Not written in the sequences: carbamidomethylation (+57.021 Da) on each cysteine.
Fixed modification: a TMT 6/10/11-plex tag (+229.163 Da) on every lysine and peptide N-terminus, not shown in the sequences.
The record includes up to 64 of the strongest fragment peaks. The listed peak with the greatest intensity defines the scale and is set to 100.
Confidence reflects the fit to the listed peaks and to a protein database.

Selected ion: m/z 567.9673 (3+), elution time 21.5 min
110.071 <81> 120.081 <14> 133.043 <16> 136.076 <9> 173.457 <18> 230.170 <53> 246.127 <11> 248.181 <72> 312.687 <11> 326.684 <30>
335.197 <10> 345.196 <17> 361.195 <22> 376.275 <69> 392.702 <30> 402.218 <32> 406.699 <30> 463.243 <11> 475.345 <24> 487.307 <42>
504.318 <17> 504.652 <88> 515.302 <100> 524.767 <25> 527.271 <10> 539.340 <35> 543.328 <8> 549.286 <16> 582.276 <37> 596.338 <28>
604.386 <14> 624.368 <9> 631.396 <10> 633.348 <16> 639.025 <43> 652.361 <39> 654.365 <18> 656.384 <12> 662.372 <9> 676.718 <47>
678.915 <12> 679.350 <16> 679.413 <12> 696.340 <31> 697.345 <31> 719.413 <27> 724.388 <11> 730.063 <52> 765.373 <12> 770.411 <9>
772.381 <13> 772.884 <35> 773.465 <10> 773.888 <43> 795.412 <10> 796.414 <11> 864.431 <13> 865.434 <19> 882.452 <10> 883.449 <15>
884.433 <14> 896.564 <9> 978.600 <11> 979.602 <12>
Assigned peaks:
376.275 → y1
230.170 → whole tag
582.276 → b8++
539.340 → y2
402.218 → b2
524.767 → b7++
654.365 → y3
345.196 → b1
549.286 → b3
679.350 → y9++
120.081 → immonium F
136.076 → immonium Y
662.372 → b4
Peptide call: DGFLRDDDYK - very strong
Modified residues: only the fixed ones | Calculated mass: 1700.8775 Da | Precursor mass error: +1.5 ppm | Explained intensity: 22% | Cleavages seen: 7 of 9 | Protein's organism: Homo sapiens | Precursor neutral mass: 1700.880 Da
Probably co-isolated: YSTDVSVDEVK [z=3] - y2 475.345, y3 604.386, b4 696.340, y4 719.413, b5 795.412

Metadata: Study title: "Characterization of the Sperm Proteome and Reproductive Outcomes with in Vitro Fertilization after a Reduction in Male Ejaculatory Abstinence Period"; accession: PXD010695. Taxon: Homo sapiens. Recorded for this sample: material: sperm from semen; clinical group: normal. Digestion was done with trypsin. Precursors were fragmented using HCD; instrument: Orbitrap Fusion.